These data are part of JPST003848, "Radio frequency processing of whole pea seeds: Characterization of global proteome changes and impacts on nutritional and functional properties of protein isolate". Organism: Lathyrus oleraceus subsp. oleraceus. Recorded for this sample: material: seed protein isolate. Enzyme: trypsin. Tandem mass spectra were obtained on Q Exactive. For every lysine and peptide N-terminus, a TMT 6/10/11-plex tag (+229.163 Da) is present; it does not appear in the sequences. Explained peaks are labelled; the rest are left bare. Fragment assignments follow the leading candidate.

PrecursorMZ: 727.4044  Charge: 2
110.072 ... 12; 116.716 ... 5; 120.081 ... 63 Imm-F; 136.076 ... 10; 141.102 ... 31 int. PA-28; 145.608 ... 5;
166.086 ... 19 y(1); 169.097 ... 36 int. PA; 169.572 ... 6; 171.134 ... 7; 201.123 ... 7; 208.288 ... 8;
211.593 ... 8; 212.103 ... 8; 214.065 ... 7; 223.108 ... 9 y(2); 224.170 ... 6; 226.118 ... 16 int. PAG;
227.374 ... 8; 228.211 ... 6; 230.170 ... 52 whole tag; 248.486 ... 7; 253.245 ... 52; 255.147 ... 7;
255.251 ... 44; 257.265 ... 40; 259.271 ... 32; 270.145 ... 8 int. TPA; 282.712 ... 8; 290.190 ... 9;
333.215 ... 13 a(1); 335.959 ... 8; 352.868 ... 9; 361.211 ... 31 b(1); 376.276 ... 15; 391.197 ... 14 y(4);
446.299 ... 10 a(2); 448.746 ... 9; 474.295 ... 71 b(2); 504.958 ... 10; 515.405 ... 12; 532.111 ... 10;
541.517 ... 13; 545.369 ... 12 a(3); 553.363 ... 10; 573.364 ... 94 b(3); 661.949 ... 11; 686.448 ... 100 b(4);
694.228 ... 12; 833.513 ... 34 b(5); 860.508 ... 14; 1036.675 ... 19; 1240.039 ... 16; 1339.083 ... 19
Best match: MLVLFETPAGF (99%)
Molecular formula: C67[13C]4H109N12[15N]O17S
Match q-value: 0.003
Measured neutral mass: 1452.794 Da
Order not fixed by the main ion series: E6-T7, P8-A9